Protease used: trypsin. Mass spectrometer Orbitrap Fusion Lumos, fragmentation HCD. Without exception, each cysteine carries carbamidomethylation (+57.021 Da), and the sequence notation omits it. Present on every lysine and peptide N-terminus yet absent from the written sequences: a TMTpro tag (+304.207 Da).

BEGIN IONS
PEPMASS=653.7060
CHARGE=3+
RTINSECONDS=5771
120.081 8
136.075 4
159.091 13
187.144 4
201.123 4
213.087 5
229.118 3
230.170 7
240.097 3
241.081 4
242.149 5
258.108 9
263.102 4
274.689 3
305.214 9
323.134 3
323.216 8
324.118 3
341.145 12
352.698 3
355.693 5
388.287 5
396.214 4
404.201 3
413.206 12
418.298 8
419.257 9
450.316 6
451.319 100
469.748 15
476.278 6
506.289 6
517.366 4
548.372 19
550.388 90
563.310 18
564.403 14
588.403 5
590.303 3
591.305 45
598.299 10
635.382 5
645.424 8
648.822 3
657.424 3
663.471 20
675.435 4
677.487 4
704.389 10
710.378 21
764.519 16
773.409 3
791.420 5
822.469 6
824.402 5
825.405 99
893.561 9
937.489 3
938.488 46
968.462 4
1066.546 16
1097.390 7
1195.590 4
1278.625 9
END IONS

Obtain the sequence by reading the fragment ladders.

Converting the precursor at m/z 653.7060 (3+) to neutral mass gives 1958.096 Da.

The y-ion series, read from the C-terminus, with a start of 19.018 (water plus a proton):
y1 451.319: +432.301 = K(+304.21)
y2 550.388: +99.069 = V
y3 663.471: +113.083 = L/I
y4 764.519: +101.048 = T
y5 893.561: +129.042 = E
From the last y ion to the intact peptide (MH+): 1065.54 = a gap (residues unknown)

b fragments, read from the N-terminus, starting with one proton (1.007):
b1 419.257: +418.250 = N with the terminal +304.21
b2 506.289: +87.032 = S
b3 563.310: +57.021 = G
b4 710.378: +147.068 = F
b5 825.405: +115.027 = D
b6 938.488: +113.083 = L/I
b7 1066.546: +128.058 = Q
b8 1195.590: +129.044 = E

For the matched peptide, NSGFDLQETLVK, the calculated mass is 1958.097 Da. Caveat: nothing in these steps tells L from I.

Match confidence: confident, 99%
Assignments: 451.319 is y1, 825.405 is b5, 550.388 is y2, 938.488 is b6, 710.378 is b4, 663.471 is y3, 563.310 is b3, 764.519 is y4, 1066.546 is b7, 1278.625 is b9-H2O, 258.108 is internal QE, 419.257 is b1, 305.214 is whole tag, 893.561 is y5, 120.081 is imm. F, 506.289 is b2, 242.149 is internal LQ, 263.102 is internal FD, 1195.590 is b8, 201.123 is internal DL-CO, 240.097 is internal QE-H2O, 229.118 is internal DL